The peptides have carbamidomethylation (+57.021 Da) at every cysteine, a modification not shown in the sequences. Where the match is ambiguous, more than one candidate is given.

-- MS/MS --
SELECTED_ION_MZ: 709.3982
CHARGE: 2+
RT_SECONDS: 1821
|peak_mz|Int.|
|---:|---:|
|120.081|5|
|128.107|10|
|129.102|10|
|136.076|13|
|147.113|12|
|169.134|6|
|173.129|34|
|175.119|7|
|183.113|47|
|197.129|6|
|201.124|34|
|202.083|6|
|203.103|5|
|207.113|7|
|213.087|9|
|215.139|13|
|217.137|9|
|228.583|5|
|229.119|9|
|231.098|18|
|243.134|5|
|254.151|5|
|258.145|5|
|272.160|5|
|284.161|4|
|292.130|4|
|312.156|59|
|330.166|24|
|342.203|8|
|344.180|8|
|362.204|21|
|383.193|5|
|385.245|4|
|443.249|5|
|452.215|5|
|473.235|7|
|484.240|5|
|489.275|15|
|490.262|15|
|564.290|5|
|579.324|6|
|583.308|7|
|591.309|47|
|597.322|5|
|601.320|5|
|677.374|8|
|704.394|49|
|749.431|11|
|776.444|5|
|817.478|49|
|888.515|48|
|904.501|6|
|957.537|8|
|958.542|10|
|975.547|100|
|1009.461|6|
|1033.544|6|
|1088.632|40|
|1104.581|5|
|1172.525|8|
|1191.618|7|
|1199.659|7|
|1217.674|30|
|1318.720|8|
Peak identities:
y9 975.547
b3-H2O 312.156
y6 704.394
y7 817.478
y8 888.515
y5 591.309
b2-H2O 183.113
y10 1088.632
a2 173.129
b2 201.124
y11 1217.674
b3 330.166
y3 362.204
int. TE 231.098
y4 490.262
int. LT 215.139
y1 147.113
y1-H2O 129.102
int. TE-H2O 213.087
int. TEL 344.180
y12 1318.720
y9-H2O 957.537
y4-NH3 473.235
b6-H2O 583.308
y11-H2O 1199.659
int. LT-H2O 197.129
b6 601.320
int. LSA-H2O 254.151
int. LSA 272.160
int. TE-CO 203.103
int. EL 243.134
y2-NH3 258.145
b4 443.249
int. LSAL 385.245
Match: VTELSALLTQSQK (0.99)
PTMs: none | Share of listed intensity explained: 78% | Backbone bonds with an ion: 11 of 12 | From protein: Centrosome-associated protein CEP250 (CEP250, Q9BV73) | Protein positions: 285-297 | Precursor neutral mass: 1416.782 Da | Order not shown by the fragments: S11-Q12

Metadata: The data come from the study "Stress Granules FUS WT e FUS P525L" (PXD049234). Source organism: Homo sapiens. Arsenite-induced stress granules enriched by mild lysis and differential centrifugation, immunoprecipitated via GFP-G3BP1 on magnetic beads; on-bead reduction, alkylation, digestion, desalting; LC-MS/MS on Orbitrap Exploris 480, positive ESI. Sample details: material: stress granule immunoprecipitate; genotype: FUS wild type; treatment: anti-GFP pull-down (GFP-G3BP1); stress: sodium arsenite 0.5 mM. Proteins were cut into peptides with trypsin. MS/MS on Orbitrap Exploris 480, fragmentation by HCD.